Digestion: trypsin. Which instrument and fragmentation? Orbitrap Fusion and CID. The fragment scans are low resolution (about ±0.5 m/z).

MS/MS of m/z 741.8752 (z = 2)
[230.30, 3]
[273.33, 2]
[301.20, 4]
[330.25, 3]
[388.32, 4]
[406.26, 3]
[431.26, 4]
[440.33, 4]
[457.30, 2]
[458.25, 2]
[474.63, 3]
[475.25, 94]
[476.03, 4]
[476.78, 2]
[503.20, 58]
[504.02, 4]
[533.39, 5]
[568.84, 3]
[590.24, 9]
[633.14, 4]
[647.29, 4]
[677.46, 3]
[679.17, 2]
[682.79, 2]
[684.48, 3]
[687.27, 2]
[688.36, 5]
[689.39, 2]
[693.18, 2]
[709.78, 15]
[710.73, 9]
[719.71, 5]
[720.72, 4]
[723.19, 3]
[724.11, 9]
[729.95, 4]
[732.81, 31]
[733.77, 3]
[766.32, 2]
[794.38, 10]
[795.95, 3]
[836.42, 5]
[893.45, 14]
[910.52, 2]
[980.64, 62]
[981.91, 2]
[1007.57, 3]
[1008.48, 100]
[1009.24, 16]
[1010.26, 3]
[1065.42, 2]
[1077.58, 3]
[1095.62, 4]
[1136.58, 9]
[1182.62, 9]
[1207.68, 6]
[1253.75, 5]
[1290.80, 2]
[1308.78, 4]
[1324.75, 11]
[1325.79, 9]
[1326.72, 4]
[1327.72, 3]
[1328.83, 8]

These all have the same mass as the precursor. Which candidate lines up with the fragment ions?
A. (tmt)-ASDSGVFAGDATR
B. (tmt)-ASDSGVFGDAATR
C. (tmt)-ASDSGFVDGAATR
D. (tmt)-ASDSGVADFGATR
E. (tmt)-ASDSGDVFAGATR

Candidate C: (tmt)-ASDSGFVDGAATR.

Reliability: secure, 99%
Peak identities:
| m/z | ion |
|---|---|
| 1008.48 | b8 |
| 475.25 | y5 or a3 |
| 980.64 | y10 |
| 503.20 | b3 |
| 732.81 | precursor-H2O²⁺ |
| 893.45 | y9 or b7 |
| 794.38 | b6 |
| 1136.58 | b10 |
| 590.24 | y6 or b4 |
| 1182.62 | y12 |
| 1207.68 | b11 |
| 836.42 | y8 |
| 504.02 | b3 M+1 |
| 647.29 | b5 |
| 1095.62 | y11 |
| 301.20 | b1 |
| 388.32 | b2 |
| 330.25 | y3-NH3 |
| 1077.58 | y11-H2O |
| 458.25 | y5-NH3 |
| 1065.42 | b9 |
| 273.33 | a1 |
| 457.30 | y5-H2O |